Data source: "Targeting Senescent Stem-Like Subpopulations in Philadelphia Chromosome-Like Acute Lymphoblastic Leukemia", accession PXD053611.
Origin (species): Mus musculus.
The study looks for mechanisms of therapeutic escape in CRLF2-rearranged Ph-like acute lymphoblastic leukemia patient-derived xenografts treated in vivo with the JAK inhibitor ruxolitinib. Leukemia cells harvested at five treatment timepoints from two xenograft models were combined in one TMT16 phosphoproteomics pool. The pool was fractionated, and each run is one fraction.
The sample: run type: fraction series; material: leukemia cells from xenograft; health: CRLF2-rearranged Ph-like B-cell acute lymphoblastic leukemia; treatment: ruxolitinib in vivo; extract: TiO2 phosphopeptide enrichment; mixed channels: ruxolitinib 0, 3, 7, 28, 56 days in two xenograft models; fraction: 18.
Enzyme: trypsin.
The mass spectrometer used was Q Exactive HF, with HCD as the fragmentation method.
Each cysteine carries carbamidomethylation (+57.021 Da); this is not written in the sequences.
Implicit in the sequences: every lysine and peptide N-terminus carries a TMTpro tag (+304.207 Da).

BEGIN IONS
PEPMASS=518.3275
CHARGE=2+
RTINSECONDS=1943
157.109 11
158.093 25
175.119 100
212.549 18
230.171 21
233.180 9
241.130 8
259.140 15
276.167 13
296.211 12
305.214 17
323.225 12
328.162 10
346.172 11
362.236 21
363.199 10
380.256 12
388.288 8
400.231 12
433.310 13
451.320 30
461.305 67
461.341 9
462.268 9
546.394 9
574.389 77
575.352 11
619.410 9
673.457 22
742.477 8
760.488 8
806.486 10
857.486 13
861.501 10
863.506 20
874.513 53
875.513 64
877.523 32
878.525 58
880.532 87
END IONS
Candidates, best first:
#1 GVIVSTR: 0.99
Modifications: only the fixed ones; Elemental formula: C39[13C]7H83N11[15N]2O13; Precursor mass error: -0.4 ppm; Explained intensity: 46%; Cleavages seen: 6 of 6; Protein match: Pleiotropic regulator 1 (Plrg1, Q922V4); Protein positions: 250-256; Observed mass: 1034.640 Da; Order not shown by the fragments: none
What each peak is:
175.119  y1
276.167  y2
363.199  y3
462.268  y4
575.352  y5
362.236  b1
461.305  b2
574.389  b3
673.457  b4
760.488  b5
157.109  y1-H2O
158.093  y1-NH3
259.140  y2-NH3
346.172  y3-NH3
742.477  b5-H2O
433.310  a2
546.394  a3
305.214  intact tag